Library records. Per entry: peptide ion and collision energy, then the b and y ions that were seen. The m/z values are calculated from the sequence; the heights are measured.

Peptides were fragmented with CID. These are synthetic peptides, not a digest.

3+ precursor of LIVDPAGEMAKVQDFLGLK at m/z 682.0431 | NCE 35
227.175	153	b2
260.197	3	y2
317.218	8	y3
326.244	46	b3
430.302	8	y4
441.271	95	b4
460.266	11	y8(2+)
524.313	16	y9(2+)
538.324	18	b5
559.832	18	y10(2+)
563.302	17	b11(2+)
577.371	69	y5
609.361	37	b6
612.836	26	b12(2+)
625.352	30	y11(2+)
666.382	47	b7
689.874	3	y12(2+)
692.398	14	y6
718.384	59	y13(2+)
734.379	34	b14(2+)
753.903	55	y14(2+)
795.425	23	b8
802.429	999	y15(2+)
820.456	23	y7
859.943	922	y16(2+)
892.966	36	b17(2+)
919.525	26	y8
926.465	5	b9
966.019	130	y18(2+)
997.502	8	b10
1047.620	7	y9
1118.657	7	y10
1125.597	4	b11
1249.697	4	y11
1435.761	1	y13
1467.751	1	b14
1506.798	1	y14

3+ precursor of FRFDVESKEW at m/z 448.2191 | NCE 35
205.097	82	y1
226.126	8	b3(2+)
275.137	53	y4(2+)
283.640	136	b4(2+)
304.177	58	b2
333.174	713	b5(2+)
334.140	44	y2
339.658	201	y5(2+)
389.193	168	y6(2+)
397.695	630	b6(2+)
441.211	44	b7(2+)
451.245	1	b3
462.235	71	y3
505.259	27	b8(2+)
520.240	35	y8(2+)
549.267	999	y4
566.272	372	b4
569.780	135	b9(2+)
598.291	25	y9(2+)
665.341	380	b5
678.309	597	y5
777.378	16	y6
794.383	34	b6
881.415	3	b7
1009.510	3	b8

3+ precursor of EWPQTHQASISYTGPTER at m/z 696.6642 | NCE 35
203.108	2	y3(2+)
280.145	38	y5(2+)
304.162	14	y2
316.129	67	b2
330.669	27	y6(2+)
390.177	11	b6(2+)
405.209	32	y3
412.201	89	y7(2+)
413.182	18	b3
454.206	71	b7(2+)
455.717	53	y8(2+)
489.725	57	b8(2+)
502.262	433	y4
512.259	101	y9(2+)
533.241	96	b9(2+)
541.241	47	b4
555.775	43	y10(2+)
559.283	999	y5
589.783	234	b10(2+)
633.299	440	b11(2+)
642.288	87	b5
655.323	59	y12(2+)
660.331	823	y6
714.831	137	b12(2+)
723.852	19	y13(2+)
765.355	471	b13(2+)
774.376	37	y14(2+)
793.865	116	b14(2+)
823.394	392	y7
838.405	59	y15(2+)
886.932	706	y16(2+)
907.406	21	b7
910.427	528	y8
957.437	30	b17(2+)
978.443	28	b8
979.971	17	y17(2+)
1023.511	69	y9
1065.475	51	b9
1110.543	48	y10
1178.559	40	b10
1265.591	10	b11
1428.654	3	b12

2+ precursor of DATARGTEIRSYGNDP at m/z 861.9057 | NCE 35
288.119	1	b3
402.162	1	y4
458.230	1	b9(2+)
461.225	1	y8(2+)
515.257	4	b5
525.746	2	y9(2+)
536.281	8	b10(2+)
572.279	1	b6
576.270	1	y10(2+)
579.797	3	b11(2+)
661.328	3	b12(2+)
673.326	2	b7
746.861	136	b14(2+)
768.874	25	y14(2+)
802.369	38	b8
804.374	999	b15(2+)
804.392	999	y15(2+)
808.358	12	y7
915.453	6	b9
921.442	20	y8
1050.485	2	y9
1071.554	3	b10
1151.533	1	y10
1158.586	1	b11
1208.554	9	y11
1321.650	1	b12
1378.671	1	b13
1435.692	1	y13
1492.714	1	b14

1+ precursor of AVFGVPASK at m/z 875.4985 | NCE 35
305.182	19	y3
318.181	3	b3
375.203	74	b4
402.235	999	y4
474.271	83	b5
501.303	21	y5
558.325	76	y6
571.324	16	b6
642.361	36	b7
705.393	170	y7
729.393	46	b8
804.461	6	y8

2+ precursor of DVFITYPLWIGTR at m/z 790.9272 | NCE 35
276.167	10	y2
333.188	56	y3
362.171	159	b3
373.221	1	y6(2+)
421.748	1	y7(2+)
446.272	86	y4
475.255	113	b4
503.279	7	y8(2+)
576.303	180	b5
610.345	17	y10(2+)
632.352	65	y5
683.880	239	y11(2+)
733.414	3	y12(2+)
739.366	233	b6
745.436	16	y6
836.419	7	b7
842.488	999	y7
949.503	22	b8
1005.552	415	y8
1106.599	443	y9
1135.582	37	b9
1219.683	76	y10
1248.666	36	b10
1305.688	14	b11
1366.752	10	y11
1406.735	6	b12

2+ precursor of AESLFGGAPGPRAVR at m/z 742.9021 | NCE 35
274.187	10	y2
288.119	46	b3
345.224	38	y3
376.730	63	y7(2+)
401.203	27	b4
412.248	31	y8(2+)
440.759	31	y9(2+)
469.270	52	y10(2+)
501.326	5	y4
542.804	65	y11(2+)
548.271	10	b5
570.793	11	b12(2+)
598.378	29	y5
599.346	80	y12(2+)
605.293	11	b6
606.312	12	b13(2+)
642.862	999	y13(2+)
655.400	16	y6
655.846	16	b14(2+)
662.314	11	b7
707.383	20	y14(2+)
752.453	63	y7
823.490	16	y8
830.404	1	b9
880.511	22	y9
887.426	5	b10
937.533	51	y10
984.479	5	b11
1084.601	35	y11
1140.580	34	b12
1197.685	5	y12
1211.617	18	b13
1284.717	3	y13
1310.685	179	b14

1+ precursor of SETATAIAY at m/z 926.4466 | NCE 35
318.130	8	b3
366.202	4	y3
389.167	7	b4
437.239	52	y4
490.214	48	b5
538.287	45	y5
561.251	226	b6
609.324	11	y6
674.336	763	b7
710.372	69	y7
745.373	999	b8

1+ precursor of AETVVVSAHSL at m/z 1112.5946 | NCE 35
356.193	140	y3
401.203	22	b4
427.230	54	y4
500.271	69	b5
514.262	342	y5
599.340	50	b6
613.330	212	y6
686.372	48	b7
712.399	176	y7
757.409	135	b8
811.467	31	y8
894.468	997	b9
912.515	182	y9
981.500	999	b10
1041.557	7	y10

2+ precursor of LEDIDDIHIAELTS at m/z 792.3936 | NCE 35
243.134	37	b2
320.182	37	y3
358.161	98	b3
385.706	2	y7(2+)
442.248	1	y8(2+)
449.224	41	y4
471.245	55	b4
476.225	6	b8(2+)
520.261	23	y5
557.275	5	y10(2+)
568.285	55	b10(2+)
586.272	82	b5
613.817	3	y11(2+)
632.806	312	b11(2+)
633.345	312	y6
671.330	16	y12(2+)
689.348	246	b12(2+)
701.299	89	b6
735.852	43	y13(2+)
739.872	999	b13(2+)
770.404	193	y7
814.383	69	b7
883.488	94	y8
951.442	75	b8
998.515	83	y9
1064.526	110	b9
1113.542	202	y10
1135.563	308	b10
1226.626	40	y11
1264.606	355	b11
1341.653	138	y12
1377.690	400	b12
1470.696	5	y13
1478.737	4	b13

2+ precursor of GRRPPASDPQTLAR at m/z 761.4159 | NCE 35
214.130	1	b2
246.156	1	y2
359.240	2	y3
370.231	28	b3
419.220	13	b8(2+)
460.288	5	y4
467.284	1	b4
479.751	1	y9(2+)
528.278	2	y10(2+)
576.804	6	y11(2+)
582.299	4	b11(2+)
588.346	2	y5
635.374	8	b6
638.841	4	b12(2+)
654.855	40	y12(2+)
674.360	18	b13(2+)
685.399	999	y6
722.406	14	b7
732.905	11	y13(2+)
800.426	6	y7
837.433	478	b8
887.458	2	y8
934.485	1	b9
958.495	1	y9
1055.548	2	y10
1062.544	3	b10
1152.601	66	y11
1163.592	1	b11
1276.676	1	b12
1308.702	5	y12
1347.713	11	b13

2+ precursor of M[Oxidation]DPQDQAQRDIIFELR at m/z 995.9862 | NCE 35
288.203	7	y2
360.122	1	b3
417.246	4	y3
488.181	1	b4
531.309	3	y8(2+)
564.314	5	y4
595.338	1	y9(2+)
601.249	2	b10(2+)
603.208	6	b5
657.791	3	b11(2+)
677.398	7	y5
694.886	144	y11(2+)
714.333	4	b12(2+)
731.266	5	b6
752.399	9	y12(2+)
790.482	32	y6
802.304	3	b7
816.429	3	y13(2+)
852.388	4	b14(2+)
864.955	999	y14(2+)
905.509	9	y7
908.930	6	b15(2+)
922.469	11	y15(2+)
930.362	7	b8
1061.610	1	y8
1086.463	1	b9
1189.669	2	y9
1201.490	18	b10
1260.706	2	y10
1314.574	4	b11
1388.765	6	y11
1427.658	3	b12
1503.791	1	y12
1574.727	3	b13
1703.769	11	b14
1728.903	1	y14
1816.853	4	b15
1843.930	2	y15

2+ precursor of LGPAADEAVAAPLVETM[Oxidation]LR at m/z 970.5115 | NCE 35
288.203	5	y2
339.203	9	b4
410.240	44	b5
435.238	8	y3
523.289	22	y9(2+)
525.267	63	b6
536.286	65	y4
608.342	7	y11(2+)
654.309	90	b7
665.329	160	y5
708.382	42	y13(2+)
725.346	171	b8
764.397	84	y6
801.414	6	y15(2+)
824.415	462	b9
877.481	152	y7
885.459	167	y17(2+)
895.452	500	b10
913.969	10	y18(2+)
974.534	68	y8
1045.571	961	y9
1063.542	9	b12
1116.608	999	y10
1176.626	34	b13
1215.677	364	y11
1275.694	95	b14
1286.714	172	y12
1404.737	29	b15
1415.756	82	y13
1505.785	8	b16
1530.783	81	y14
1601.820	25	y15
1652.820	4	b17
1672.857	1	y16
1765.904	12	b18
1769.910	2	y17

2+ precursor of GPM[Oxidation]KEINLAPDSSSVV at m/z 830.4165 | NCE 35
302.117	3	b3
304.187	2	y3
391.219	2	y4
430.212	17	b4
450.236	6	b8(2+)
478.251	14	y5
485.755	2	b9(2+)
534.281	1	b10(2+)
559.254	20	b5
593.278	4	y6
635.311	5	b12(2+)
672.339	189	b6
678.827	15	b13(2+)
679.862	17	y13(2+)
690.330	913	y7
722.343	52	b14(2+)
761.368	662	y8
771.877	253	b15(2+)
786.381	79	b7
801.906	3	y15(2+)
874.452	49	y9
899.466	646	b8
970.503	999	b9
988.495	115	y10
1067.555	18	b10
1101.579	21	y11
1182.582	54	b11
1230.621	8	y12
1269.614	19	b12
1356.646	16	b13
1358.716	14	y13
1443.678	8	b14
1505.752	2	y14
1542.747	1	b15